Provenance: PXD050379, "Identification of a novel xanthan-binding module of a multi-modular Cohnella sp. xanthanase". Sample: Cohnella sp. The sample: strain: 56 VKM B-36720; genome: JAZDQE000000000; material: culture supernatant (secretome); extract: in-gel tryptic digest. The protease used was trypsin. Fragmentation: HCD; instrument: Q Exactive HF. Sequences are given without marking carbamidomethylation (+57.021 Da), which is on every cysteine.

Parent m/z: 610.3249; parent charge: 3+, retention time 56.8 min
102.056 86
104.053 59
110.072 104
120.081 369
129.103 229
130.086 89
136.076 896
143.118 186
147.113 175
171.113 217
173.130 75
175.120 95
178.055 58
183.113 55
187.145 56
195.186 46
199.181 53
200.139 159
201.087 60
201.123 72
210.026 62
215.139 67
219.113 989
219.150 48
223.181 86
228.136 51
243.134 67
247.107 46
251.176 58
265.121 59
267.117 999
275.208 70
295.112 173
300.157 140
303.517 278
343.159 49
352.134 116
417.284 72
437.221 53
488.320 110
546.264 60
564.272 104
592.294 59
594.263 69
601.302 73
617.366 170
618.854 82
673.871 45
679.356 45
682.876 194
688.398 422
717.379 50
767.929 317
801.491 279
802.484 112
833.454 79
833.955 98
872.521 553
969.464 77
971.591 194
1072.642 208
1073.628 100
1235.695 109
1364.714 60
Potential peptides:
* YMGIEYTVAIAEAAAKK 99%
Modifications: none
Molecular formula: C83H133N19O25S
Error: +4.8 ppm
Bond coverage: 15 of 16
Precursor neutral mass: 1827.953 Da
Peak assignments:
102.056 86 E immonium
104.053 59 M immonium
110.072 104 ?
120.081 369 ?
129.103 229 y1-H2O
130.086 89 y1-NH3
136.076 896 Y immonium
143.118 186 internal GI-CO
147.113 175 y1
171.113 217 internal GI
173.130 75 internal TV-CO
175.120 95 ?
178.055 58 ?
183.113 55 internal TV-H2O
187.145 56 ?
195.186 46 ?
199.181 53 ?
200.139 159 internal AK
201.087 60 internal AE
201.123 72 internal TV
210.026 62 ?
215.139 67 internal IE-CO
219.113 989 ?
219.150 48 ?
223.181 86 ?
228.136 51 ?
243.134 67 internal IE
247.107 46 internal YT-H2O
251.176 58 ?
265.121 59 internal YT
267.117 999 a2
275.208 70 y2
295.112 173 b2
300.157 140 internal GIE
303.517 278 ?
343.159 49 internal AEAA
352.134 116 b3
417.284 72 y4
437.221 53 ?
488.320 110 y5
546.264 60 ?
564.272 104 ?
592.294 59 ?
594.263 69 b5
601.302 73 ?
617.366 170 y6
618.854 82 ?
673.871 45 y13-H2O(2+)
679.356 45 ?
682.876 194 y13(2+)
688.398 422 y7
717.379 50 ?
767.929 317 y15(2+)
801.491 279 y8
802.484 112 ?
833.454 79 y16(2+)
833.955 98 y16(2+)+i
872.521 553 y9
969.464 77 ?
971.591 194 y10
1072.642 208 y11
1073.628 100 ?
1235.695 109 y12
1364.714 60 ?